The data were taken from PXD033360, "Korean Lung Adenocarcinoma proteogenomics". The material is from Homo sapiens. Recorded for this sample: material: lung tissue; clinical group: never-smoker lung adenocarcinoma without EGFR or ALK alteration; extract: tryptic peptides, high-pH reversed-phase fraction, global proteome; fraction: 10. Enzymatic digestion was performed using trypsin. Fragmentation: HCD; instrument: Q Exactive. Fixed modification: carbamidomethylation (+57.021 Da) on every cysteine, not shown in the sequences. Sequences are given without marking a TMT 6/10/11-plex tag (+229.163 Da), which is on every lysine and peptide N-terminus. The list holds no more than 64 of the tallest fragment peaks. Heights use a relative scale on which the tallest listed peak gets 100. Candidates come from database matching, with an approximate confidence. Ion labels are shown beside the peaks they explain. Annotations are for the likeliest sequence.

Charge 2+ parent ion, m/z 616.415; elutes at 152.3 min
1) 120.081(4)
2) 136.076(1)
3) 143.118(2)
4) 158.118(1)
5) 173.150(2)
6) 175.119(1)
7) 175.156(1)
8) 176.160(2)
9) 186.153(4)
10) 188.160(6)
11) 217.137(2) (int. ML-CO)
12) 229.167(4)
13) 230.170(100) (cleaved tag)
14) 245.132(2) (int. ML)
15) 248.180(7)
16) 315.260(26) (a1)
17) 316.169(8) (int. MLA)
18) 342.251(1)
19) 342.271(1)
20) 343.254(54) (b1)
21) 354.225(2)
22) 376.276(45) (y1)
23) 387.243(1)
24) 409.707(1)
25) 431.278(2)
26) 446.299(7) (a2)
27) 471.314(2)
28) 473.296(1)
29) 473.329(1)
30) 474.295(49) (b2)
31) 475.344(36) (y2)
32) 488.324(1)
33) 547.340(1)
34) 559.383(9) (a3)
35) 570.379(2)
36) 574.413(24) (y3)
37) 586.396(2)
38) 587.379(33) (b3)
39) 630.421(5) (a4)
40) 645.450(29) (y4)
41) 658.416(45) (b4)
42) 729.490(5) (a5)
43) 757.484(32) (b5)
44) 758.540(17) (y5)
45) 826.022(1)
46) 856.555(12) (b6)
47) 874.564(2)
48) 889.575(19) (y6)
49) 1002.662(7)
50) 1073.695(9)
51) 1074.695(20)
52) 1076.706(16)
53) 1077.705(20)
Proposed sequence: LMLAVVK (confidence 0.99)
Intensity explained: 81%
Protein match: Annexin A6 (ANXA6, P08133)
Position in protein: 241-247
Taxon: Homo sapiens
Neutral mass: 1230.815 Da
Order taken from the database: none